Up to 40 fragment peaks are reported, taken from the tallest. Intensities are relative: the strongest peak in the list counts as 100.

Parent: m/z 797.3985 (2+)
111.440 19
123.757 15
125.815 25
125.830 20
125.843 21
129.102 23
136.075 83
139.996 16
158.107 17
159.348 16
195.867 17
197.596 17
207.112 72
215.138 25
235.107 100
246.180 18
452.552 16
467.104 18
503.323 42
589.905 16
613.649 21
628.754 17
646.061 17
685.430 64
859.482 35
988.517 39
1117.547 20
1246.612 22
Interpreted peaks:
ion	m/z
y6	685.43
y7 +C[Propionamide]	859.48
y8 +E	988.52
y9 +E	1117.55
y10 +E	1246.61
b2 +AY	235.11
y1-H2O	129.10
a2	207.11
int(TL)	215.14
Imm-Y	136.08
Plausible peptides:
* AYLEEEC[Propionamide]PATLRK	90%
Share of listed intensity explained: 58%
Bonds covered: 6 of 12
Source protein: Zinc-alpha-2-glycoprotein (AZGP1, P25311)
Residues: 180-192
Taxon: Homo sapiens
Order taken from the database: A1-Y2, P8-K13

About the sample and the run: Species listed for the study: Mycobacterium tuberculosis and Homo sapiens. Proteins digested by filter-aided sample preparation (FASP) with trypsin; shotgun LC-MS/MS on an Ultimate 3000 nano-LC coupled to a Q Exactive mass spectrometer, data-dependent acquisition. Experimental condition: extract: FASP tryptic digest. Peptides were produced with trypsin as the protease. Spectra from Q Exactive, fragmentation method HCD.